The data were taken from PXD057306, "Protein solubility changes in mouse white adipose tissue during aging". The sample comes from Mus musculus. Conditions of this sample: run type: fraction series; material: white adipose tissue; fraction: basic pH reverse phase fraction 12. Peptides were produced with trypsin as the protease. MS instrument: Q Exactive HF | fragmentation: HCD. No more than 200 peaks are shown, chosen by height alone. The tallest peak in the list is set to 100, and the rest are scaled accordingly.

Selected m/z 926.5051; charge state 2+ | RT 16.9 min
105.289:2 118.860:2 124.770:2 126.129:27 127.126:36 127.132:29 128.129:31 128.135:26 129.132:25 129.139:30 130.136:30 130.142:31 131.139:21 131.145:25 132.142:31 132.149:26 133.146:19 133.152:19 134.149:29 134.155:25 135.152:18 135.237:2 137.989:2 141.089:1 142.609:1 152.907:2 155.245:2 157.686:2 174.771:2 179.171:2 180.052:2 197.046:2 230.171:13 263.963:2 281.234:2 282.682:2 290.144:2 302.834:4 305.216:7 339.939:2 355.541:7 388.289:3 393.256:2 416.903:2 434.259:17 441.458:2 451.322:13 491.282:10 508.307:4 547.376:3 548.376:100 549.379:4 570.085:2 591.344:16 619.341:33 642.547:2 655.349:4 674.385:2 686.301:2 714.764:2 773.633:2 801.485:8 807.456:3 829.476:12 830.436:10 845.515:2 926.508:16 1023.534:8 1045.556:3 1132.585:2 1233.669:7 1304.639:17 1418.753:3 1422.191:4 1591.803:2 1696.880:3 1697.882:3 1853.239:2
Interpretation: [TMTpro]-EGQPISESGDPK[TMTpro]
Confidence in the match: firm, 99%
Other contenders: none close
Chemical formula: C67[13C]14H132N16[15N]4O28 | Calculated mass: 1850.9871 Da | Mass error: +4.6 ppm | Share of listed intensity explained: 87% | Bond coverage: 8 of 11
Peak annotations: 451.322 [y1 +K[TMTpro]]; 548.376 [y2 +P]; 807.456 [y5 +SGD]; 1023.534 [y7 +SE]; 1233.669 [y9 +PI]; 1418.753 [y11 +GQ]; 434.259 [b1 +[TMTpro]-E]; 491.282 [b2 +G]; 619.341 [b3 +Q]; 829.476 [b5 +PI]; 1045.556 [b7 +SE]; 1132.585 [b8 +S]; 1304.639 [b10 +GD]; 591.344 [a3]; 801.485 [a5]; 926.508 [p^2]; 305.216 [intact tag]; 126.129 [reporter]; 127.126 [reporter]; 127.132 [reporter]; 128.129 [reporter]; 128.135 [reporter]; 129.132 [reporter]; 129.139 [reporter]; 130.136 [reporter]; 130.142 [reporter]; 131.139 [reporter]; 131.145 [reporter]; 132.142 [reporter]; 132.149 [reporter]; 133.146 [reporter]; 133.152 [reporter]; 134.149 [reporter]; 134.155 [reporter]; 135.152 [reporter]; 549.379 [y2 iso1]